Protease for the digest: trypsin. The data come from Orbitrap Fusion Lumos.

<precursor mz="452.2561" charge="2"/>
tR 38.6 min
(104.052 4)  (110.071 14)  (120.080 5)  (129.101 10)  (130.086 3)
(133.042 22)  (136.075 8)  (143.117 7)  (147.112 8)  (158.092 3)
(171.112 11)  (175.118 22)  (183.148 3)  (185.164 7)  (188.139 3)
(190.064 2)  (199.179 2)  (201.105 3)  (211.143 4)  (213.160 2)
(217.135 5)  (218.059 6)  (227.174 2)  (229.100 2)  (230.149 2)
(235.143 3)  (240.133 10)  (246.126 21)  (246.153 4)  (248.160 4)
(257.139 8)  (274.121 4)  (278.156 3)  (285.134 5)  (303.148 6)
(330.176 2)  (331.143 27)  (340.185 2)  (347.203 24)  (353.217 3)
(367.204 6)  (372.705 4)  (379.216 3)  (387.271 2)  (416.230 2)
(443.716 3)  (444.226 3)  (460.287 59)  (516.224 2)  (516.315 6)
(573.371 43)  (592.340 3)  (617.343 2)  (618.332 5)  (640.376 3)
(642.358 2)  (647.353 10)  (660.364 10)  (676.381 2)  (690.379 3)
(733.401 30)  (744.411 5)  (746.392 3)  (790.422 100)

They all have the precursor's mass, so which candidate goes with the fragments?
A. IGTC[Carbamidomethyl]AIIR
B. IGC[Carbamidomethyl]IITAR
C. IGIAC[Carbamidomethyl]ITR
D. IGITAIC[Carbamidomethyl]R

B, i.e. IGC[Carbamidomethyl]IITAR. Matched b and y ions: 5 for A, 11 for B, 5 for C and 5 for D.

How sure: 0.99
What each peak is: 175.118 y1 | 246.153 y2 | 347.203 y3 | 460.287 y4 | 573.371 y5 | 733.401 y6 | 367.204 y6 2+ | 790.422 y7 | 171.112 b2 | 331.143 b3 | 444.226 b4 | 158.092 y1-NH3 | 330.176 y3-NH3 | 143.117 a2 | 303.148 a3 | 416.230 a4 | 190.064 internal GC[Carbamidomethyl]-CO | 199.179 internal II-CO | 218.059 internal GC[Carbamidomethyl] | 227.174 internal II | 246.126 internal C[Carbamidomethyl]I-CO | 274.121 internal C[Carbamidomethyl]I | 133.042 C(cam) immonium